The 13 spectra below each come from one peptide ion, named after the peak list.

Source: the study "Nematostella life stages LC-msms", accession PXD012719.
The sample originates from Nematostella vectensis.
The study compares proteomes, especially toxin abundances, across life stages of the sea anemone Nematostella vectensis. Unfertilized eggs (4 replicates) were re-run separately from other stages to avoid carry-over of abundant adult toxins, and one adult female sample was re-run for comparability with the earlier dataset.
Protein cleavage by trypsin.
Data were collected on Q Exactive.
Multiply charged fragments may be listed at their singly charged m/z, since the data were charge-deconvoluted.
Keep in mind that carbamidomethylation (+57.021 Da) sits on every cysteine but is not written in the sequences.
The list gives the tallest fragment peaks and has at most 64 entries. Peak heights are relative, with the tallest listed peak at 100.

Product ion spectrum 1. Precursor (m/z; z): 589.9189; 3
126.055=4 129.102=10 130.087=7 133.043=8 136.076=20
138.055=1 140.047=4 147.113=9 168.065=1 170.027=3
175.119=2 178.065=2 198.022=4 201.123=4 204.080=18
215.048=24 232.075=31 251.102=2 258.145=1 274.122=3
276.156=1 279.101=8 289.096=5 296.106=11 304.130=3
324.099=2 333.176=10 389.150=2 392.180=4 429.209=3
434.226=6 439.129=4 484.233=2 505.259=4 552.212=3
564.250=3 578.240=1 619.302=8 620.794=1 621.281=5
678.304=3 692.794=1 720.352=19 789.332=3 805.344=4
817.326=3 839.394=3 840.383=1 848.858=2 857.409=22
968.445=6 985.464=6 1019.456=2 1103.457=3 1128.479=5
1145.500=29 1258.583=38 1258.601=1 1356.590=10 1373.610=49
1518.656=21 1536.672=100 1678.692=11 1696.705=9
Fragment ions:
| m/z | ion |
|---|---|
| 1536.672 | y13 |
| 1373.610 | y12 |
| 1258.583 | y11 |
| 232.075 | b2 |
| 1145.500 | y10 |
| 857.409 | y8 |
| 1518.656 | y13-H2O |
| 136.076 | Imm-Y |
| 720.352 | y7 |
| 204.080 | a2 |
| 296.106 | CY-CO internal |
| 1678.692 | y14-H2O |
| 1356.590 | y12-NH3 |
| 333.176 | y3 |
| 129.102 | y1-H2O |
| 147.113 | y1 |
| 1696.705 | y14 |
| 619.302 | y6 |
| 133.043 | Imm-C(cam) |
| 130.087 | y1-NH3 |
| 985.464 | y9 |
| 968.445 | y9-NH3 |
| 434.226 | y4 |
| 1128.479 | y10-NH3 |
| 621.281 | y11-NH3++ |
| 289.096 | CQ internal |
| 439.129 | CYD internal |
| 505.259 | y5 |
| 392.180 | YDL internal |
| 274.122 | LC internal |
| 429.209 | y8++ |
| 839.394 | y8-H2O |
| 678.304 | y12-H2O++ |
| 564.250 | y10-H2O++ |
| 552.212 | CYDL internal |
| 848.858 | y14++ |
| 324.099 | CY internal |
| 389.150 | DLC internal |
| 484.233 | y9-H2O++ |
| 276.156 | y2 |
| 258.145 | y2-H2O |
| 620.794 | y11-H2O++ |
| 840.383 | y8-NH3 |
Best match: ACYDLCQHTNATGEK
Certainty: firm
Mods: only the fixed ones; Chemical formula: C71H110N22O27S2; Order not shown by the fragments: none

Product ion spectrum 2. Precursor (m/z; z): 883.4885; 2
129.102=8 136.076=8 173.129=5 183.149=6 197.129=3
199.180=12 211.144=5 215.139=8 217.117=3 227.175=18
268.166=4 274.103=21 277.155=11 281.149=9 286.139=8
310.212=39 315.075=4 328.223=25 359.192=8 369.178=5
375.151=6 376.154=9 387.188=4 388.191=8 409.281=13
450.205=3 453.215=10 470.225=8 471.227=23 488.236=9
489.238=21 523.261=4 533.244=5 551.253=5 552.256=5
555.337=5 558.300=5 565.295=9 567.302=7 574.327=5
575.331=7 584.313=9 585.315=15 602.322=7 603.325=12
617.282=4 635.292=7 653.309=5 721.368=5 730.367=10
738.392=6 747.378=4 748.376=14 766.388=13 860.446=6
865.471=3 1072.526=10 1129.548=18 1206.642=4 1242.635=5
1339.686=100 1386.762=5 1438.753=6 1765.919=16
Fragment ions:
| m/z | ion |
|---|---|
| 1339.686 | y13 |
| 310.212 | b3-H2O |
| 328.223 | b3 |
| 1129.548 | y11 |
| 227.175 | b2 |
| 409.281 | b4-H2O |
| 199.180 | a2 |
| 1072.526 | y10 |
| 488.236 | y9++ |
| 129.102 | y1-H2O |
| 215.139 | IT internal |
| 860.446 | y8 |
| 183.149 | PL-CO internal |
| 1438.753 | y14 |
| 1242.635 | y12 |
| 211.144 | PL internal |
| 268.166 | PLG internal |
| 197.129 | VP internal |
Best match: IITVPLGPDANTNELAK
Certainty: firm
Mods: none; Chemical formula: C78H132N20O26; Order not shown by the fragments: A10-K17

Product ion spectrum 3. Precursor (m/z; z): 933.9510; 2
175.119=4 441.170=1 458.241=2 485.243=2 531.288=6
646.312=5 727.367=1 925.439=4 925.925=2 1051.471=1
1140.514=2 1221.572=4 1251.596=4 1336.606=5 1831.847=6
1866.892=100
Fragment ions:
| m/z | ion |
|---|---|
| 1866.892 | precursor |
| 531.288 | y4 |
| 1336.606 | b11 |
| 646.312 | y5 |
| 1221.572 | b10 |
| 175.119 | y1 |
| 925.439 | precursor-NH3++ |
| 1140.514 | y9 |
| 485.243 | b4 |
| 727.367 | b6 |
Best match: ARQELEHELDDLNER
Certainty: good
Mods: none; Chemical formula: C76H123N25O30; Order not shown by the fragments: A1-E4, L5-E6, H7-D10, L12-E14

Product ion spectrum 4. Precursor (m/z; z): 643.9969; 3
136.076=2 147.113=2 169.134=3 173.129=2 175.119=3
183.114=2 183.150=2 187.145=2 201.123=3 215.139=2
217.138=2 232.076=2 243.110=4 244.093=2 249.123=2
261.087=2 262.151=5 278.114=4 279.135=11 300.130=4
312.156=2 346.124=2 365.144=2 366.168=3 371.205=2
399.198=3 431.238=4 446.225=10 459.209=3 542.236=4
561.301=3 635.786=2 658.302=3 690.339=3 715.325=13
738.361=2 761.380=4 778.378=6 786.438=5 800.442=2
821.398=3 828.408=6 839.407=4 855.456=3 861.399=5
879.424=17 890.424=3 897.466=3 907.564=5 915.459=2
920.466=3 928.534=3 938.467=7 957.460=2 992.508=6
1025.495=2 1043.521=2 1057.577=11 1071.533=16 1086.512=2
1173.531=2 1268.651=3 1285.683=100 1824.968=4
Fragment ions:
| m/z | ion |
|---|---|
| 879.424 | y7 |
| 938.467 | b9 |
| 992.508 | y8 |
| 778.378 | y6 |
| 839.407 | b8 |
| 542.236 | b5 |
| 821.398 | b8-H2O |
| 920.466 | b9-H2O |
| 147.113 | y1 |
| 249.123 | a2 |
| 738.361 | b7 |
Best match: FEGHAPVTVITCEDKVK
Certainty: good
Mods: only the fixed ones; Chemical formula: C85H136N22O27S; Order not shown by the fragments: F1-A5, P6-V7, C12-V16

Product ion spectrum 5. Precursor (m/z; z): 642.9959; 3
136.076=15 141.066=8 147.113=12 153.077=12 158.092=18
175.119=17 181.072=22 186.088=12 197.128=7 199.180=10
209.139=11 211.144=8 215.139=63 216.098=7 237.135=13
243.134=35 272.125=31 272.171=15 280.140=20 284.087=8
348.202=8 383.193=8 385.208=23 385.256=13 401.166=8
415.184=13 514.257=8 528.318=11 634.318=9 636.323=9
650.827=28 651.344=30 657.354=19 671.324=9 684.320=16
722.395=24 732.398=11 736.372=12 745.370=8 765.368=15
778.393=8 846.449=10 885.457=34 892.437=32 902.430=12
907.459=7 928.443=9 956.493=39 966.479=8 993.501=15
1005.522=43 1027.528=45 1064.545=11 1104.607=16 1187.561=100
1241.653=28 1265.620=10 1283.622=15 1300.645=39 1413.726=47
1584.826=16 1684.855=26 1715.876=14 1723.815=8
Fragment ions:
| m/z | ion |
|---|---|
| 1187.561 | y10 |
| 215.139 | a2 |
| 1413.726 | y12 |
| 1027.528 | y9 |
| 1300.645 | y11 |
| 956.493 | y8 |
| 243.134 | b2 |
| 885.457 | y7 |
| 272.125 | GDV internal |
| 650.827 | y11++ |
| 1684.855 | y15 |
| 722.395 | y6 |
| 385.208 | GDVI internal |
| 158.092 | y1-NH3 |
| 175.119 | y1 |
| 136.076 | Imm-Y |
| 1283.622 | y11-NH3 |
| 272.171 | y2 |
| 385.256 | y3 |
| 415.184 | b4 |
| 401.166 | EGDV internal |
| 514.257 | b5 |
| 211.144 | LP internal |
| 907.459 | y16++ |
Best match: LEGDVIICAAYAHELPR
Certainty: firm
Mods: only the fixed ones; Chemical formula: C85H135N23O26S; Order not shown by the fragments: G3-D4, A12-E14

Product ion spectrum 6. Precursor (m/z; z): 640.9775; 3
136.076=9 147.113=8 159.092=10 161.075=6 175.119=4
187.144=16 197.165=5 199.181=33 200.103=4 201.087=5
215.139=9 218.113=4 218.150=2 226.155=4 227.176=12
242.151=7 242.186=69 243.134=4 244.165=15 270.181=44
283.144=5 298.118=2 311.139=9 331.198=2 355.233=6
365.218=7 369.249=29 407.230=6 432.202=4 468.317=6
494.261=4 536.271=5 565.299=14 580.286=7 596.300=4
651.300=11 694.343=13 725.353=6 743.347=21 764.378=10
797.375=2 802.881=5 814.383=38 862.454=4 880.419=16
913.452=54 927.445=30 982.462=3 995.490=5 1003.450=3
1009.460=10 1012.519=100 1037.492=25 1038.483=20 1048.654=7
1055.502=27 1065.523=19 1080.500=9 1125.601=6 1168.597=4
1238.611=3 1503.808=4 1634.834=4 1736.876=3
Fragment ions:
| m/z | ion |
|---|---|
| 880.419 | y7 |
| 565.299 | y5 |
| 694.343 | y6 |
| 1009.460 | y8 |
| 159.092 | Imm-W |
| 1080.500 | y9 |
| 147.113 | y1 |
| 365.218 | y3 |
| 161.075 | a2 |
| 802.881 | y14++ |
| 494.261 | y4 |
| 432.202 | y7-NH3++ |
| 218.150 | y2 |
Best match: GMKPPTTQAEWEAEFAK
Certainty: good
Mods: none; Chemical formula: C86H129N21O27S; Order not shown by the fragments: G1-K3, P4-Q8

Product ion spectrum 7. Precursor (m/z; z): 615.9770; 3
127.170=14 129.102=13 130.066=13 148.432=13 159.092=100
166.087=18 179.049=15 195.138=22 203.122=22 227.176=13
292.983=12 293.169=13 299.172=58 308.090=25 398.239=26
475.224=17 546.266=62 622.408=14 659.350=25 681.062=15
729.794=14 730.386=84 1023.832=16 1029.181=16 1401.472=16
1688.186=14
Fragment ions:
| m/z | ion |
|---|---|
| 159.092 | Imm-W |
| 730.386 | y7 |
| 546.266 | y5 |
| 659.350 | y6 |
| 203.122 | a2 |
| 475.224 | y4 |
Best match: MVELTDLWQALADNAR
Certainty: good
Mods: none; Chemical formula: C80H128N22O26S; Order not shown by the fragments: M1-Q9, D13-R16

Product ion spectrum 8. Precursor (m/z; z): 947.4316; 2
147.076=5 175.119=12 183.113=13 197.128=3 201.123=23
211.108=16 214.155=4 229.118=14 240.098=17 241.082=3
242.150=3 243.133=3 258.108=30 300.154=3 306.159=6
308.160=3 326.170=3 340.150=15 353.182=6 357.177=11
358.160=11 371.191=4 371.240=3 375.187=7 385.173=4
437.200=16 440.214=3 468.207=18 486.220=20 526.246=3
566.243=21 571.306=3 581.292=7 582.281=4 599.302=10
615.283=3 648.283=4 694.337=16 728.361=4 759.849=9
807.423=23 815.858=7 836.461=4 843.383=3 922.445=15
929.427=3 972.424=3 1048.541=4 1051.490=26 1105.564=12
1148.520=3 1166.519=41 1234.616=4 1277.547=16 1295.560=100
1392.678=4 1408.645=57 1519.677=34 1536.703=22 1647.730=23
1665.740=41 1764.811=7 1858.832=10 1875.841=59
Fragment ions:
| m/z | ion |
|---|---|
| 1295.560 | y10 |
| 1408.645 | y11 |
| 1166.519 | y9 |
| 1665.740 | y13 |
| 1519.677 | y12-NH3 |
| 258.108 | EQ internal |
| 1051.490 | y8 |
| 807.423 | y6 |
| 201.123 | a2 |
| 1647.730 | y13-H2O |
| 1536.703 | y12 |
| 566.243 | y4 |
| 486.220 | b4 |
| 468.207 | b4-H2O |
| 240.098 | EQ-H2O internal |
| 694.337 | y5 |
| 1277.547 | y10-H2O |
| 211.108 | b2-H2O |
| 437.200 | y3 |
| 340.150 | b3-H2O |
| 922.445 | y7 |
| 229.118 | b2 |
| 175.119 | y1 |
| 358.160 | b3 |
| 357.177 | VEQ internal |
| 599.302 | b5 |
| 759.849 | y12-H2O++ |
| 1764.811 | y14 |
| 581.292 | b5-H2O |
| 353.182 | EQI-H2O internal |
| 306.159 | y2 |
| 371.191 | EQI internal |
| 214.155 | QI-CO internal |
| 648.283 | y10++ |
| 582.281 | b5-NH3 |
| 243.133 | IE internal |
| 571.306 | a5 |
| 526.246 | y8++ |
| 242.150 | QI internal |
| 972.424 | b8 |
Best match: EVEQIEDEDLKEMMR
Certainty: firm
Mods: none; Chemical formula: C77H128N20O31S2; Order not shown by the fragments: none

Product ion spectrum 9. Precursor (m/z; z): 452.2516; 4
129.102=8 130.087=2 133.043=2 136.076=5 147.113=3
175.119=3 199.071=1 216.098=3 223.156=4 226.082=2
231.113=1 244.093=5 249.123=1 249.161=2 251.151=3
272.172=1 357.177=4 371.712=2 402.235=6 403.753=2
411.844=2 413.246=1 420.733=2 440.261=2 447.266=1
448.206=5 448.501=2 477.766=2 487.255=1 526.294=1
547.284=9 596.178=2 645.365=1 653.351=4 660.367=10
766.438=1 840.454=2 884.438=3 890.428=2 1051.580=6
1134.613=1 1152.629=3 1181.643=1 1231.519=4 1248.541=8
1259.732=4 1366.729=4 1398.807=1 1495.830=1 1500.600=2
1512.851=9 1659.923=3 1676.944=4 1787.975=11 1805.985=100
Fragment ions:
| m/z | ion |
|---|---|
| 1805.985 | precursor |
| 1512.851 | y13-NH3 |
| 1259.732 | y11 |
| 1676.944 | y14 |
| 1366.729 | b11 |
| 1659.923 | y14-NH3 |
| 175.119 | y1 |
| 403.753 | y7++ |
| 440.261 | y4 |
| 249.123 | a2 |
| 272.172 | y2 |
| 1398.807 | y12-NH3 |
Best match: EFNRPAERPIRPAPR
Certainty: good
Mods: none; Chemical formula: C79H128N28O21; Order not shown by the fragments: F2-R4, P5-R8, P9-R11, P12-A13

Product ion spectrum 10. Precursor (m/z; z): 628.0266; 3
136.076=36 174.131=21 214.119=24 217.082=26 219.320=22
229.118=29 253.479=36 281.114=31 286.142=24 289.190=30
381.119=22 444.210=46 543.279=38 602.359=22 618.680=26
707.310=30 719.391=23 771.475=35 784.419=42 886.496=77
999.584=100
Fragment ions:
| m/z | ion |
|---|---|
| 999.584 | y9 |
| 886.496 | y8 |
| 444.210 | b4 |
| 784.419 | b7 |
| 543.279 | b5 |
| 771.475 | y7 |
| 229.118 | LD internal |
| 217.082 | b2 |
| 286.142 | LDG internal |
Best match: DTQVVQIVLDGLNNILK
Certainty: good
Mods: none; Chemical formula: C83H144N22O27; Order not shown by the fragments: D1-T2, Q3-V4, Q6-I7, G11-K17

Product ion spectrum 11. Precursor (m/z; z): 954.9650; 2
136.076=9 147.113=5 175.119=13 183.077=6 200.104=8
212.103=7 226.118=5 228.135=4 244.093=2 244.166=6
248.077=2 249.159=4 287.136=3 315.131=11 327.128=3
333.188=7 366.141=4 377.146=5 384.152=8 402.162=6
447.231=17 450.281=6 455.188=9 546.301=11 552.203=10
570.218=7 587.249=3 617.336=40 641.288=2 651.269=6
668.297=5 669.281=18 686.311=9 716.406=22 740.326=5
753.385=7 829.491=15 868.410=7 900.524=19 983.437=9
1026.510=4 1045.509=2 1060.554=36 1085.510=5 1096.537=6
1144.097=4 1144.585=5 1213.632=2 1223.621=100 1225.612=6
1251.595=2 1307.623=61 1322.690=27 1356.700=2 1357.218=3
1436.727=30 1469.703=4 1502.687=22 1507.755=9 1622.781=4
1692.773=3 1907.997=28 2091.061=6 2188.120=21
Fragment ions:
| m/z | ion |
|---|---|
| 1223.621 | y11 |
| 617.336 | y6 |
| 1060.554 | y10 |
| 1436.727 | y13 |
| 1322.690 | y12 |
| 716.406 | y7 |
| 900.524 | y9 |
| 669.281 | b8-NH3 |
| 447.231 | y4 |
| 829.491 | y8 |
| 175.119 | y1 |
| 546.301 | y5 |
| 686.311 | b8 |
| 136.076 | Imm-Y |
| 1507.755 | y14 |
| 455.188 | b6-H2O |
| 384.152 | b5-H2O |
| 570.218 | b7-NH3 |
| 333.188 | y3 |
| 402.162 | b5 |
| 668.297 | b8-H2O |
| 1622.781 | y15 |
| 587.249 | b7 |
| 287.136 | b4 |
Best match: GAGTDANVYCALVAVNGTR
Certainty: firm
Mods: only the fixed ones; Chemical formula: C79H129N25O28S; Order not shown by the fragments: G1-T4, G17-T18

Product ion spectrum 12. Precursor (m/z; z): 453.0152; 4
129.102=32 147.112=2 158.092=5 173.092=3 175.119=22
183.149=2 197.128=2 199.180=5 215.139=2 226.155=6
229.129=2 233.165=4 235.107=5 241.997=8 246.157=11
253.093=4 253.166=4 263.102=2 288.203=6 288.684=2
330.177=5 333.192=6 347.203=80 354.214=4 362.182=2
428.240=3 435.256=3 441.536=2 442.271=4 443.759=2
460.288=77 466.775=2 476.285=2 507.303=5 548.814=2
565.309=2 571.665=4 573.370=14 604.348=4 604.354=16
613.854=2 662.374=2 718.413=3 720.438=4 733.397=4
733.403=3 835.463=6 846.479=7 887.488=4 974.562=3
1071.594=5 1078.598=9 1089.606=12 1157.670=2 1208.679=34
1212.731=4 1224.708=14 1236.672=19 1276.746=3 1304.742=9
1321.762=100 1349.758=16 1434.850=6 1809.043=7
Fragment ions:
| m/z | ion |
|---|---|
| 1321.762 | a11 |
| 347.203 | y3 |
| 460.288 | y4 |
| 1208.679 | a10 |
| 175.119 | y1 |
| 1236.672 | b10 |
| 1349.758 | b11 |
| 604.354 | b5 |
| 573.370 | y5 |
| 1089.606 | b9 |
| 246.157 | y2 |
| 1809.043 | precursor |
| 846.479 | b7 |
| 226.155 | b2 |
| 835.463 | y7 |
| 1071.594 | b9-H2O |
| 158.092 | y1-NH3 |
| 507.303 | KQIH internal |
| 330.177 | y3-NH3 |
| 235.107 | DF-CO internal |
| 354.214 | b3 |
| 733.397 | b6 |
| 442.271 | y4-H2O |
| 720.438 | y6 |
| 173.092 | TA internal |
| 229.129 | y2-NH3 |
| 263.102 | DF internal |
| 215.139 | IT internal |
| 197.128 | IT-H2O internal |
Best match: PKQIHEIKDFLITAR
Certainty: good
Mods: none; Chemical formula: C83H137N23O22; Order not shown by the fragments: P1-K2, I4-H5

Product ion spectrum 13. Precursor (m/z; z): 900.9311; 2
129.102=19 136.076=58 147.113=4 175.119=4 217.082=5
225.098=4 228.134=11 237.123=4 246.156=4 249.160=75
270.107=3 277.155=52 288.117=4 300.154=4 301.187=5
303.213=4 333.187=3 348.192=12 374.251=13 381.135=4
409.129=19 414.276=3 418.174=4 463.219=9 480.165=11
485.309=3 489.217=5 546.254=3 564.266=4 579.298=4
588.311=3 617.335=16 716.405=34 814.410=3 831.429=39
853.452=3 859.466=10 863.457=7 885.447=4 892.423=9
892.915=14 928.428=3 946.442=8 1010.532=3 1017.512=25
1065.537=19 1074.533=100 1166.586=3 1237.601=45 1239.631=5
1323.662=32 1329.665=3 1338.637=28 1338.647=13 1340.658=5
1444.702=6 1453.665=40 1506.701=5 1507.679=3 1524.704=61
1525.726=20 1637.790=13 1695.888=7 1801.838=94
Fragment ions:
| m/z | ion |
|---|---|
| 1074.533 | y9 |
| 249.160 | a2 |
| 1524.704 | y13 |
| 136.076 | Imm-Y |
| 277.155 | b2 |
| 1237.601 | y10 |
| 1453.665 | y12 |
| 831.429 | y7 |
| 716.405 | y6 |
| 1017.512 | y8 |
| 129.102 | y1-H2O |
| 617.335 | y5 |
| 1338.647 | y11 |
| 374.251 | y3 |
| 1637.790 | y14 |
| 348.192 | b3 |
| 892.423 | precursor-NH3++ |
| 463.219 | b4 |
| 1506.701 | y13-H2O |
| 217.082 | DT internal |
| 300.154 | LAD internal |
| 147.113 | y1 |
| 288.117 | ADT internal |
| 564.266 | b5 |
| 303.213 | y2 |
| 546.254 | b5-H2O |
| 270.107 | ADT-H2O internal |
| 814.410 | y7-NH3 |
| 1507.679 | y13-NH3 |
Best match: YLADTYGWDVNEARK
Certainty: firm
Mods: none; Chemical formula: C81H117N21O26; Order not shown by the fragments: N11-E12